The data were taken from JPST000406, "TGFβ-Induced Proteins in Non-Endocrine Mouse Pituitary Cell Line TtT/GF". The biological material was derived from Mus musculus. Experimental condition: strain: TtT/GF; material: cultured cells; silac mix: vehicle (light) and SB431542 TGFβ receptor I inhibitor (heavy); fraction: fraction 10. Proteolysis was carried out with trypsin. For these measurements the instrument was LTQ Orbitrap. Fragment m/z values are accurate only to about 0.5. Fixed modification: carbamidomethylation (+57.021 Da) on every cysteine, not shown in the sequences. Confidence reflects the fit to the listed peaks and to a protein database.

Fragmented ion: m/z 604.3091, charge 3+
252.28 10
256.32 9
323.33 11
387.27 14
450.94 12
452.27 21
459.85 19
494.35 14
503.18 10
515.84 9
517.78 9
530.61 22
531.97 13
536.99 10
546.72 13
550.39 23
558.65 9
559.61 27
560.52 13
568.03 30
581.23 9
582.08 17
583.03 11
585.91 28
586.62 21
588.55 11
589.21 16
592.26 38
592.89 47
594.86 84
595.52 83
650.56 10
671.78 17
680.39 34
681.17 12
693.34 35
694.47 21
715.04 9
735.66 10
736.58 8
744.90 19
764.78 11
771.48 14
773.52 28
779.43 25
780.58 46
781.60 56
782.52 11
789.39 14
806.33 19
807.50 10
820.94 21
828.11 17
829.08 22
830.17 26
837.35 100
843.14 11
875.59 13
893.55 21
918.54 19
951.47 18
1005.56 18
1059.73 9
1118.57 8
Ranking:
1. HNNQQALSHSIEEGLK[+6.0201] (prob. 0.99)
Molecular formula: C69[13C]6H121N25O27
Precursor mass error: -0.6 ppm
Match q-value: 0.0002
Protein: E3 ubiquitin-protein ligase RING2 (Rnf2, Q9CQJ4)
Location: 134-149
Taxon: Mus musculus
Residues whose order the peaks leave open: N3-Q5
Fragment ions:
252.28 10 b2
256.32 9 none
323.33 11 y3
387.27 14 none
450.94 12 none
452.27 21 y4
459.85 19 y8²⁺
494.35 14 b4 or y9-H2O²⁺
503.18 10 none
515.84 9 b9²⁺
517.78 9 none
530.61 22 none
531.97 13 none
536.99 10 none
546.72 13 none
550.39 23 none
558.65 9 none
559.61 27 none
560.52 13 none
568.03 30 none
581.23 9 y5
582.08 17 none
583.03 11 none
585.91 28 none
586.62 21 none
588.55 11 none
589.21 16 none
592.26 38 none
592.89 47 none
594.86 84 none
595.52 83 y11²⁺
650.56 10 none
671.78 17 none
680.39 34 b12²⁺
681.17 12 none
693.34 35 b6
694.47 21 y6
715.04 9 none
735.66 10 none
736.58 8 none
744.90 19 b13²⁺
764.78 11 none
771.48 14 none
773.52 28 b14²⁺
779.43 25 none
780.58 46 y14²⁺
781.60 56 y7
782.52 11 y7 M+1
789.39 14 b7-NH3
806.33 19 none
807.50 10 none
820.94 21 b15-H2O²⁺
828.11 17 none
829.08 22 none
830.17 26 b15²⁺
837.35 100 y15²⁺
843.14 11 none
875.59 13 none
893.55 21 b8
918.54 19 y8
951.47 18 none
1005.56 18 y9
1059.73 9 none
1118.57 8 y10